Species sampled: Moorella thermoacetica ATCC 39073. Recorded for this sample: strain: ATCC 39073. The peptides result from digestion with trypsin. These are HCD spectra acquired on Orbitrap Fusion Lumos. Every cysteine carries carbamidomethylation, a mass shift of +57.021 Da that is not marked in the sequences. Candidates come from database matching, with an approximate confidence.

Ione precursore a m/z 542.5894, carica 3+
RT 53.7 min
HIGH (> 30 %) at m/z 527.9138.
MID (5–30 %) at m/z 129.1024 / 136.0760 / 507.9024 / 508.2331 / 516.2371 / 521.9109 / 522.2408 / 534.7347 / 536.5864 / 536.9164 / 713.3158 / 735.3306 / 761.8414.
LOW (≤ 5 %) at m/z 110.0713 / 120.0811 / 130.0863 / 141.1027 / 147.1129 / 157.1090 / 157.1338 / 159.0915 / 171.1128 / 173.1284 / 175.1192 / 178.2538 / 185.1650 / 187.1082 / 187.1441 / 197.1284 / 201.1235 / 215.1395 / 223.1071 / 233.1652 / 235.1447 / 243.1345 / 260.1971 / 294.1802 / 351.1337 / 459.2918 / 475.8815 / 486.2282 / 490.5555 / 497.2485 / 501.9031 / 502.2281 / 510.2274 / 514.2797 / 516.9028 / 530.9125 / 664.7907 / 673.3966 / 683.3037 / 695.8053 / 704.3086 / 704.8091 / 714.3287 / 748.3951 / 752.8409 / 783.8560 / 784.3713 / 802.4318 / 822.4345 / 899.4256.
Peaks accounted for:
147.1129  y(1)
260.1971  y(2)
459.2918  y(4)
802.4318  y(7)
243.1345  b(2)
129.1024  y(1)-H2O
130.0863  y(1)-NH3
215.1395  a(2)
536.5864  precursor-H2O 3+
536.9164  precursor-NH3 3+
136.0760  immonium Y
Assignment: LESDYSEEDVAQLK
Certainty: 85%
Modifications: none
Elemental formula: C69H108N16O29
Precursor error: -0.3 ppm
Matched intensity: 17%
Bonds covered: 5 of 13
Stretches of unproven order: L1-E2, S3-E7, E8-V10, A11-Q12